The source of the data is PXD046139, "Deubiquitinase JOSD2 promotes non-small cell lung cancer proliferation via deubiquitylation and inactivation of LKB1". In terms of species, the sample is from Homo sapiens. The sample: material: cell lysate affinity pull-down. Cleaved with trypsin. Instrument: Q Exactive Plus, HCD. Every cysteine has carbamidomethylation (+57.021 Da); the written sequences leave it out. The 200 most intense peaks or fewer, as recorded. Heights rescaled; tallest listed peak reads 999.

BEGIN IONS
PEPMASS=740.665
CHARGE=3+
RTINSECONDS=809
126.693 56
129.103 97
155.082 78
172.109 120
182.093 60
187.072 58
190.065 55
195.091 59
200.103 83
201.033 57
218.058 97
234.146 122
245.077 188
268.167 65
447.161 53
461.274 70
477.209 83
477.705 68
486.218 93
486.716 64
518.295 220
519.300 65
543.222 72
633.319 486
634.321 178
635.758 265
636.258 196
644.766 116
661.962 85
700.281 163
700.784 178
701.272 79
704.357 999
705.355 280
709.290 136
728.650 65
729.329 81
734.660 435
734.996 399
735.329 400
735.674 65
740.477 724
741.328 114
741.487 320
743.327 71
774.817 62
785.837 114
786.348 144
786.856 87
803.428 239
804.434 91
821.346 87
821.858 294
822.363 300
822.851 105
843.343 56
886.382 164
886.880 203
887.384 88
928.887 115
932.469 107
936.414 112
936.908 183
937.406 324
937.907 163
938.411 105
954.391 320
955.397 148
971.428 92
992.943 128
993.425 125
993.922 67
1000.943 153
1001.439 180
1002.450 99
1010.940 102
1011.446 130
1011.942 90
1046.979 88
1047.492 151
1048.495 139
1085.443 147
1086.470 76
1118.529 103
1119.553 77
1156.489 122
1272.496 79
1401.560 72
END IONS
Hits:
#1 QAQQDRDEMADEVAN(deam)GNLSK, probability 99%
Calculated monoisotopic mass: 2218.9761 Da
Cleavages seen: 11 of 19
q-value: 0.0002
Explained peaks:
y1-H2O 129.103
a2 172.109
b2-H2O 182.093
int. AD 187.072
b2 200.103
y2 234.146
int. DE 245.077
y4 461.274
b8-H2O^2 477.209
b8^2 486.218
b8^2 13C 486.716
y5 518.295
y5 13C 519.300
b9-NH3^2 543.222
y6 633.319
y6 13C 634.321
b11-H2O^2 635.758
b11-H2O^2 13C 636.258
b11^2 644.766
b12-H2O^2 700.281
b12-NH3^2 700.784
y7 704.357
y7 13C 705.355
b12^2 709.290
prec-H2O^3 734.660
prec-H2O^3 13C 734.996
prec-H2O^3 13C2 735.329
b14-NH3^2 785.837
y8 803.428
y8 13C 804.434
b15-NH3^2 843.343
b17-NH3^2 928.887
y9 932.469
b8-NH3 954.391
b8-NH3 13C 955.397
b8 971.428
y18^2 1010.940
y18^2 13C 1011.446
y18^2 13C2 1011.942
y10 1047.492
y10 13C 1048.495
b9-NH3 1085.443
y11 1118.529
b10-NH3 1156.489